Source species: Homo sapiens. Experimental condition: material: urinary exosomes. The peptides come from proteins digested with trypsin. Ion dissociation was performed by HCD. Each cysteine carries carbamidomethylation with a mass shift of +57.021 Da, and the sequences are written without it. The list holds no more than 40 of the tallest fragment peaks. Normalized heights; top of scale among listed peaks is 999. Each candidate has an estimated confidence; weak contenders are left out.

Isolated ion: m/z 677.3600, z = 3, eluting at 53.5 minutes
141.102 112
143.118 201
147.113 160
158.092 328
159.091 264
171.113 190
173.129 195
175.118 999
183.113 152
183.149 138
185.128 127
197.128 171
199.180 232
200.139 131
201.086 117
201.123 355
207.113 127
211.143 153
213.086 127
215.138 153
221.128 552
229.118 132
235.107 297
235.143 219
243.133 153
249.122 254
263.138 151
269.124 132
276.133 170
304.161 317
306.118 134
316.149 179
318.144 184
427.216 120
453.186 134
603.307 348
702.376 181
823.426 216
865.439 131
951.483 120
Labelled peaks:
- 158.092: y(1)-17
- 175.118: y(1)
- 221.128: a(2)
- 249.122: b(2)
- 304.161: y(2)
- 318.144: b(3)-18
- 823.426: y(7)
- 951.483: y(8)
Candidate peptides:
#1 TFSLFQQLIQSSFVVER selected as M+1: 85%
Elemental formula: C94H145N23O27
Calculated mass: 2028.0680 Da
Intensity explained: 35%
Bond coverage: 5 of 16
Observed mass: 2029.058 Da (M+1 peak)